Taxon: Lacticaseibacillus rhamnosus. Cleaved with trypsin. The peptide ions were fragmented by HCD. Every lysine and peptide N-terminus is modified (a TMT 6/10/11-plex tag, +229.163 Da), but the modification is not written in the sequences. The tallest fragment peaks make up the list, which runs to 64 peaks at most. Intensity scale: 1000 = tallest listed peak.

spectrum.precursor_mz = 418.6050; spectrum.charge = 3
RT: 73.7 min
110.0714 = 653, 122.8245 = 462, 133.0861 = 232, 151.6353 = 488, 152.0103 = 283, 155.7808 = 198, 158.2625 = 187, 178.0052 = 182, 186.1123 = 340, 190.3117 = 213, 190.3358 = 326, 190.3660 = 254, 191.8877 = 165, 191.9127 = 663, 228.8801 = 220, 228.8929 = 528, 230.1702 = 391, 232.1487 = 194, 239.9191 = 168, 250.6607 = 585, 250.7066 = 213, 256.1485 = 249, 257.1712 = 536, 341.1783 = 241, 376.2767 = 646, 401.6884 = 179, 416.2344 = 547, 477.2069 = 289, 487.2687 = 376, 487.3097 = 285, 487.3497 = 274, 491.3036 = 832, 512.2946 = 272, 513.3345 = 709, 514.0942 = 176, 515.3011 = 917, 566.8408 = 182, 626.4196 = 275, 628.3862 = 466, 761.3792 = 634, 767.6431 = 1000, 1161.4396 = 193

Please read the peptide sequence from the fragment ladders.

The precursor appears at m/z 418.6050 with charge 3+; its neutral mass is 1252.793 Da.

y ladder, starting at 19.018 for water plus a proton, read from the C-terminus:
y1 376.2767: +357.2589 = K(+229.16)
y2 513.3345: +137.0578 = H
y3 626.4196: +113.0851 = L/I
Last y ion to MH+: 627.38 = an open gap

b-ion ladder, read starting at the N-terminus, from a single proton (1.007):
b 416.2344: +415.2271 = a gap that could be W, or A + D, or E + G, after taking off the terminal +229.16
b 515.3011: +99.0667 = V
b 628.3862: +113.0851 = L/I
Taking water and the last b ion from MH+ leaves 607.40 = an open gap

That gives <415.2271>VLLHK; these steps do not settle the rest. Each L may be isoleucine.

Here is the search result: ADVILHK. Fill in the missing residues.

The gap of 415.2271 is (tmt)-AD, calculated 415.227.
Whole peptide: calculated 1252.791 Da, measured 1252.793.

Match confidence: probable
Ions assigned:
mz,ion
376.28,y1
513.33,y2
257.17,y2++
626.42,y3
416.23,b2
515.30,b3
628.39,b4
487.31,a3
110.07,immonium H
230.17,cleaved tag